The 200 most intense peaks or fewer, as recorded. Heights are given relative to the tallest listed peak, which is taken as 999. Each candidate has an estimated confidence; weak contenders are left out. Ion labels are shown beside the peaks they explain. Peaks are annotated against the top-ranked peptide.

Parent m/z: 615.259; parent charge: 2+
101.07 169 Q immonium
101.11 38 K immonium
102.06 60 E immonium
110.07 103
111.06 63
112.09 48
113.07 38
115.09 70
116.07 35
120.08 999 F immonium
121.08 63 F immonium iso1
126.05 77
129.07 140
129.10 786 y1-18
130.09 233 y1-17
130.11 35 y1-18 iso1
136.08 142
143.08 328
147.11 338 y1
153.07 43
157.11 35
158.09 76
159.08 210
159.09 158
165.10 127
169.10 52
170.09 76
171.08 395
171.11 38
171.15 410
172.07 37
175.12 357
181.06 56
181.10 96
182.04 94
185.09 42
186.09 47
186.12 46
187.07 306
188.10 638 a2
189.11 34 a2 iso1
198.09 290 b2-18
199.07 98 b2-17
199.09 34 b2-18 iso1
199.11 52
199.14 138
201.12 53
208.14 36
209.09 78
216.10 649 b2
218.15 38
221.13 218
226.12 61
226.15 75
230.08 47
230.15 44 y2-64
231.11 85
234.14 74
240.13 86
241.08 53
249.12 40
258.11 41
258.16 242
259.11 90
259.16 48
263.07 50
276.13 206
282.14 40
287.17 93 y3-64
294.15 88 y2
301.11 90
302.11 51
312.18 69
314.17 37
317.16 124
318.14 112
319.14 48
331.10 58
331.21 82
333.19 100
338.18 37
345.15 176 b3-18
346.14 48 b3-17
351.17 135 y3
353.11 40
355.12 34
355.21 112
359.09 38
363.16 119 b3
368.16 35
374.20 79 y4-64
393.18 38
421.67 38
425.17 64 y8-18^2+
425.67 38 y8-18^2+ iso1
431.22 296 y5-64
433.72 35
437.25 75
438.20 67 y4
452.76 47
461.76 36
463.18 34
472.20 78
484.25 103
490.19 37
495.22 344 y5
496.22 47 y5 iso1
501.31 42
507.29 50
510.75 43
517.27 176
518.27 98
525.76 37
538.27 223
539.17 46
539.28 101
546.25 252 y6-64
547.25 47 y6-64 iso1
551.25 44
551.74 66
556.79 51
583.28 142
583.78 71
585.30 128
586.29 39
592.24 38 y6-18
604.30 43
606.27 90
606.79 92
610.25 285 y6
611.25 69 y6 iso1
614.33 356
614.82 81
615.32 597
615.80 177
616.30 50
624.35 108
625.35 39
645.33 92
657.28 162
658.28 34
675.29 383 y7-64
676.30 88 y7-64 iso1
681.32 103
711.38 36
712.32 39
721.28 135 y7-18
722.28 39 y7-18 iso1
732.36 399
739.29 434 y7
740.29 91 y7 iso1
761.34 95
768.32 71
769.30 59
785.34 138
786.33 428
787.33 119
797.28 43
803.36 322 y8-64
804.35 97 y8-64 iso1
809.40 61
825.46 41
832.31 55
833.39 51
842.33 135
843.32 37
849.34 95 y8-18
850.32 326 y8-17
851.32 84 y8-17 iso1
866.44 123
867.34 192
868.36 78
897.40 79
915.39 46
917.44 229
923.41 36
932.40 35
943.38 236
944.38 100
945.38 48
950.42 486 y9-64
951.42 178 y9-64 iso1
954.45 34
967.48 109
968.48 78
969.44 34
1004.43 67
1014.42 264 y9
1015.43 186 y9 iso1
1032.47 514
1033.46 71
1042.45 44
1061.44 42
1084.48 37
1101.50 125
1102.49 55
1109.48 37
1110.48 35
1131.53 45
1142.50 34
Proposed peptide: NTFQEDGSGM(ox)K
Confidence in the match: firm
Elemental formula: C49H76N14O21S | Theoretical neutral mass: 1228.5030 Da | Observed mass: 1228.503 Da | Order not fixed by the main ion series: N1-T2
Another precursor seems to contribute: DM(ox)TGKEDVYR (2+, m/z 615.28): y1 175.12, b2 263.07, y2 338.18, y3 437.25, y5 681.32, y7 866.44, y8 967.48

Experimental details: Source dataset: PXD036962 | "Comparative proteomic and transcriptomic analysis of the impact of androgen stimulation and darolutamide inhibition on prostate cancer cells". Biological source: Homo sapiens. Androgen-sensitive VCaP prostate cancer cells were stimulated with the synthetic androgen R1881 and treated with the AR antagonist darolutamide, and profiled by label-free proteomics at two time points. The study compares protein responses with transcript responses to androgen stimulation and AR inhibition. Experimental condition: strain: VCaP; material: prostate cancer cell line. Enzymatic digestion was performed using trypsin. Instrument = Q Exactive Plus; fragmentation = HCD.